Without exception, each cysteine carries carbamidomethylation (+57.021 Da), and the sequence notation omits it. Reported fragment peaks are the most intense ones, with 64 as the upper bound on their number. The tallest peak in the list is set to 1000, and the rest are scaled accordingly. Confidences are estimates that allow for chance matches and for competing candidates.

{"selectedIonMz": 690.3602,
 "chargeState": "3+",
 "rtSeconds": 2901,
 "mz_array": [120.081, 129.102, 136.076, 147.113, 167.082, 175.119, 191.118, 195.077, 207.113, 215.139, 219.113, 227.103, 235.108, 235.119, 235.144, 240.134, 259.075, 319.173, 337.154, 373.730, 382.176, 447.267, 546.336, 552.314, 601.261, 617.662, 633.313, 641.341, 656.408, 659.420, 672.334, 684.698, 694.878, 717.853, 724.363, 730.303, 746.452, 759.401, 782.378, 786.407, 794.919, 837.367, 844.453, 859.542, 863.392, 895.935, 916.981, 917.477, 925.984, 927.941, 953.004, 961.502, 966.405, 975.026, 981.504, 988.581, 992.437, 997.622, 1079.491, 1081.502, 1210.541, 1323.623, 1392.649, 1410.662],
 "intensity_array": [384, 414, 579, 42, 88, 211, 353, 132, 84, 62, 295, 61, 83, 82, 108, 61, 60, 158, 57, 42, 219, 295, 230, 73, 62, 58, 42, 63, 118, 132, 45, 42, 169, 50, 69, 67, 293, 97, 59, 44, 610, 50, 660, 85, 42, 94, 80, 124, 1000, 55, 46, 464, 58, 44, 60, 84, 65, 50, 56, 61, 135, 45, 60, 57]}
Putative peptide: FAYVAEREDELSLVKGSR (99%)
Theoretical neutral mass: 2068.0589 Da; Error: -0.1 ppm; Bonds covered: 14 of 17; Species: Homo sapiens; Neutral mass: 2068.059 Da; Residues the ladder does not order: R7-D9, G16-S17
Fragment matches:
925.984	y16^2+
844.453	y15^2+
794.919	y14^2+
136.076	Imm-Y
961.502	y17^2+
120.081	Imm-F
191.118	a2
219.113	b2
447.267	y4
746.452	y7
546.336	y5
382.176	b3
175.119	y1
694.878	y12^2+
319.173	y3
1210.541	b10
659.420	y6
917.477	y16-17^2+
759.401	y13^2+
859.542	y8
988.581	y9
207.113	internal-AY-28
235.108	internal-AY
916.981	y16-18^2+
641.341	y17^3+
1081.502	b9
1392.649	b12-18
617.662	y16^3+
1410.662	b12
1323.623	b11
786.407	y14-17^2+
373.730	y7^2+

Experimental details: Species of origin: Homo sapiens. Peptides were produced with trypsin as the protease. The fragments were produced by HCD.